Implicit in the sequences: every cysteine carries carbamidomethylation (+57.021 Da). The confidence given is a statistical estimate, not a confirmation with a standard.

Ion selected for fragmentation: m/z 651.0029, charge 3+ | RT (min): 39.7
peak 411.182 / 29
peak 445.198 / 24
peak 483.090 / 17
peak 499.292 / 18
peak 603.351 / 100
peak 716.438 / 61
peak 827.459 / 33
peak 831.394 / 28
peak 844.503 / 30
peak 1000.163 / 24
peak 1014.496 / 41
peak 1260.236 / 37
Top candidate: LTGMPTETFEQISQAVAK (confidence 60%)
Matched peaks:
peak 411.182 / 29 n/a
peak 445.198 / 24 n/a
peak 483.090 / 17 n/a
peak 499.292 / 18 y_5-NH3
peak 603.351 / 100 y_6
peak 716.438 / 61 y_7
peak 827.459 / 33 y_8-NH3
peak 831.394 / 28 b_8
peak 844.503 / 30 y_8
peak 1000.163 / 24 n/a
peak 1014.496 / 41 n/a
peak 1260.236 / 37 n/a

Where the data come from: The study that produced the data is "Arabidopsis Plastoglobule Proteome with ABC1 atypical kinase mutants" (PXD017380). Taxonomy: Arabidopsis thaliana. Experimental condition: strain: Col-0; time: 2.5 weeks growth; medium: soil, 16 hour photoperiod. Enzyme used for proteolysis: trypsin. The instrument used was Q Exactive.